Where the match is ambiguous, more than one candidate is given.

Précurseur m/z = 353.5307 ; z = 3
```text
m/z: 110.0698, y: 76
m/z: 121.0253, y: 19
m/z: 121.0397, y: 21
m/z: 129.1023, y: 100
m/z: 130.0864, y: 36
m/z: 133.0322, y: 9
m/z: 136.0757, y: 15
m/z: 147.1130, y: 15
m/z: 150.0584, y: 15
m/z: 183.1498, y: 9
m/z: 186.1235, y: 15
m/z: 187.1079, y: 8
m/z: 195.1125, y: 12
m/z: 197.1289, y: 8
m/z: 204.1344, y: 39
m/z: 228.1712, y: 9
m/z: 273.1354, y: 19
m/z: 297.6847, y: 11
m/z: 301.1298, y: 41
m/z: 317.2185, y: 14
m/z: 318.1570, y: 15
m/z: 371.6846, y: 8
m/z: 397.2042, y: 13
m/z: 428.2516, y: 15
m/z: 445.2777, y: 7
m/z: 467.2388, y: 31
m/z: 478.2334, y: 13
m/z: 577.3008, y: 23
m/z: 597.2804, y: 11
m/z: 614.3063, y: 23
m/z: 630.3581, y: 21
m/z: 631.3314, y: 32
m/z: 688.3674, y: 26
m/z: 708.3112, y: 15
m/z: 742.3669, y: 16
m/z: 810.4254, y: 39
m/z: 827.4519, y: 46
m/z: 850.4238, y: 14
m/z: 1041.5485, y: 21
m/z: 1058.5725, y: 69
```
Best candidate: HYKGQQIGK, 99%
Modifications: none; Calculated monoisotopic mass: 1057.5669 Da; Matched intensity: 58%; Precursor neutral mass: 1057.570 Da; Order not fixed by the main ion series: H1-Y2, G4-Q5
Fragment assignments:
147.1130: y1 +K
204.1344: y2 +G
317.2185: y3 +I
445.2777: y4 +Q
630.3581: y6 +GQ
301.1298: b2 +HY
614.3063: b5 +KGQ
742.3669: b6 +Q
371.6846: b6^2
129.1023: y1-18
130.0864: y1-17
186.1235: y2-18
187.1079: y2-17
428.2516: y4-17
597.2804: b5-17
273.1354: a2
1058.5725: parent
110.0698: Imm-H
136.0757: Imm-Y

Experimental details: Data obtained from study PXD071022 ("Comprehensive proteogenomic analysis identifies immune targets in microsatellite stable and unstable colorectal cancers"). organism=Homo sapiens. Conditions of this sample: material: primary tumor tissue (colon); clinical group: colorectal adenocarcinoma; extract: HLA class I peptides (W6/32 immunoprecipitation). Was there a digestion step? No, the peptides were measured without protease treatment. Instrument | Orbitrap Ascend.